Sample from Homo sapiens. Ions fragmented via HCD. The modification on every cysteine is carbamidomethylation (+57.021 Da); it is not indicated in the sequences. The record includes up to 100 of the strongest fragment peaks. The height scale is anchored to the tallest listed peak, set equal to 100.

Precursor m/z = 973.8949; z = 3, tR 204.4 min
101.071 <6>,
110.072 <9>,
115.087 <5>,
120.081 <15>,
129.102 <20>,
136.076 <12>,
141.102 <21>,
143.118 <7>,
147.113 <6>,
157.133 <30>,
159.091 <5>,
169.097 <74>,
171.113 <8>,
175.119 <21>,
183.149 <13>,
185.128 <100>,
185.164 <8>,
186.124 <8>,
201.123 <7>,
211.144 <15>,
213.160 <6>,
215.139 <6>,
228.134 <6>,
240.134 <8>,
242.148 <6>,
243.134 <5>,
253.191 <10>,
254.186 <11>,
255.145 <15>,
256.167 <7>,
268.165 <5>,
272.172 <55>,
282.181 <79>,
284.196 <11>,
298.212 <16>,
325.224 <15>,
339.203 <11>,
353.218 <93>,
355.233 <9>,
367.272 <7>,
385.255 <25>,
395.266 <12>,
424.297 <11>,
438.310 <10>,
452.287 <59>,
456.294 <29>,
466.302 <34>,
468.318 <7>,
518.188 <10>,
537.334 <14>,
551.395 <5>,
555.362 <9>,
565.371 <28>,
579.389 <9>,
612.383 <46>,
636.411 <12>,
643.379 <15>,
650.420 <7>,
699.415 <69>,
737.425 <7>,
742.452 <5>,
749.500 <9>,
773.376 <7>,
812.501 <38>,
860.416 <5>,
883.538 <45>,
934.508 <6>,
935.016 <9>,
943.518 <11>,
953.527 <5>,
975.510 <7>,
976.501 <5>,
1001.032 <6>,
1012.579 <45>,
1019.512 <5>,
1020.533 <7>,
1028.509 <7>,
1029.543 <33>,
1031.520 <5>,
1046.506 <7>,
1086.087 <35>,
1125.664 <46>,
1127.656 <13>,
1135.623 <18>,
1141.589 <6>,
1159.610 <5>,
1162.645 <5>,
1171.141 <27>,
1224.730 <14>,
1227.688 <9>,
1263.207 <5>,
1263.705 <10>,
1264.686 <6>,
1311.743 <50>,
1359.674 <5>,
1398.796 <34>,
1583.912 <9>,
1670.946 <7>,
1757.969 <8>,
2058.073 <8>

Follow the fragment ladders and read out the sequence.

For precursor m/z 973.8949 and charge 3+: neutral mass 2918.663 Da.

The y ions, taken from the C-terminus, build up from water plus a proton (19.018):
y1 175.119: +156.101 = R
y2 272.172: +97.053 = P
y3 385.255: +113.083 = L/I
y4 456.294: +71.039 = A
y5 555.362: +99.068 = V
y6 612.383: +57.021 = G
y7 699.415: +87.032 = S
y8 812.501: +113.086 = L/I
y9 883.538: +71.037 = A
y10 1012.579: +129.041 = E
y11 1125.664: +113.085 = L/I
y12 1224.730: +99.066 = V
y14 1398.796: +174.066 = a gap consistent with S + S
y16 1583.912: +185.116 = tentatively G + K, order unknown
y17 1670.946: +87.034 = S
y18 1757.969: +87.023 = S
y(n) 2058.073: +300.104 = tentatively H + Y, or N + W, order unknown
From the end of the y ladder to the whole peptide (MH+): 861.60 = residues not identified by this step

b series, read from the N-terminus, starting from a proton (1.007):
b2 185.128: +184.121 = tentatively A + L/I, order unknown
b3 298.212: +113.084 = L/I
b4 395.266: +97.054 = P
b5 466.302: +71.036 = A
b6 579.389: +113.087 = L/I
b7 650.420: +71.031 = A
b8 749.500: +99.080 = V

Across the two ladders, b 749.500 to the complement of y 2058.073: 113.10 = L/I

That gives (184.121 Da)LPALAVL(300.104 Da)SS(185.116 Da)(174.066 Da)VLEALSGVALPR; these steps do not settle the rest. L is written for L/I.

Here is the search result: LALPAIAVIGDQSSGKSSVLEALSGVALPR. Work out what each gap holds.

- LA: calculated 184.121, observed 184.121
- GDQ: calculated 300.107, observed 300.104
- GK: calculated 185.116, observed 185.116
- SS: calculated 174.064, observed 174.066
Calculated mass 2918.644 Da; observed 2918.663 Da.

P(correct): 0.99
Assigned peaks: 101.07: immonium Q; 141.10: int. PA-CO; 143.12: int. AV-CO; 157.13: a(2); 169.10: int. PA; 171.11: int. AV; 175.12: y(1); 183.15: int. LP-CO; 185.13: b(2); 185.16: int. VI-CO; 186.12: int. GK; 201.12: int. LS; 211.14: int. LP; 213.16: int. VI; 215.14: int. LE-CO; 228.13: int. GVA; 243.13: int. LE; 255.15: y(2)-NH3; 256.17: int. AIA; 272.17: y(2); 282.18: int. ALP; 284.20: int. IAV; 298.21: b(3); 353.22: int. ALPA; 355.23: int. AIAV; 367.27: a(4); 385.26: y(3); 395.27: b(4); 438.31: a(5); 452.29: int. PAIAV; 456.29: y(4); 466.30: b(5); 551.40: a(6); 555.36: y(5); 565.37: int. PAIAVI; 579.39: b(6); 612.38: y(6); 650.42: b(7); 699.42: y(7); 749.50: b(8); 812.50: y(8); 883.54: y(9); 934.51: y(19)-H2O 2+; 935.02: y(19)-NH3 2+; 943.52: y(19) 2+; 1001.03: y(20) 2+; 1012.58: y(10); 1020.53: y(21)-H2O 2+; 1029.54: y(21) 2+; 1086.09: y(22) 2+; 1125.66: y(11); 1135.62: y(23) 2+; 1171.14: y(24) 2+; 1224.73: y(12); 1227.69: y(25) 2+; 1263.21: y(26) 2+; 1263.71: y(26) 2+ 13C; 1398.80: y(14); 1583.91: y(16); 1670.95: y(17); 1757.97: y(18); 2058.07: y(21)